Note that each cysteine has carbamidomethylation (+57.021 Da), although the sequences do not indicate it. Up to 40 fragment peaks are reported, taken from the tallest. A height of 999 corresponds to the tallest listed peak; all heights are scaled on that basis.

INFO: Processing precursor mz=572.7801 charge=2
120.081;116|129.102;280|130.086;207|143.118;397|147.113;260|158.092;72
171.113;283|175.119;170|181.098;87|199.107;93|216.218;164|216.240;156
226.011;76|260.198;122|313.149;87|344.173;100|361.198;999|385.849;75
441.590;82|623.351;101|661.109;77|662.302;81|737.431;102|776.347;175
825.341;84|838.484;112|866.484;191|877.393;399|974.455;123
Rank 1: GIPTNWDWR (confidence 0.99)
Chemical formula: C53H73N15O14; Calculated monoisotopic mass: 1143.5461 Da; Error: -0.4 ppm; Intensity explained: 58%; Protein match: Uncharacterized protein (PROFUN_02100, A0A2P6NZ40); Position in protein: 123-131; Species: Planoprotostelium fungivorum; Neutral mass: 1143.546 Da; Specificity: one end was not made by the enzyme; Order not shown by the fragments: G1-I2, W6-D7
Assignments:
- 361.198: y2
- 877.393: y6
- 143.118: a2
- 171.113: b2
- 776.347: y5
- 175.119: y1
- 974.455: y7
- 344.173: y2-NH3
- 199.107: internal PT
- 181.098: internal PT-H2O
- 313.149: internal PTN
- 662.302: y4
- 158.092: y1-NH3

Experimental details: The protein sample was treated with trypsin for digestion. The mass spectrometer was Q Exactive HF.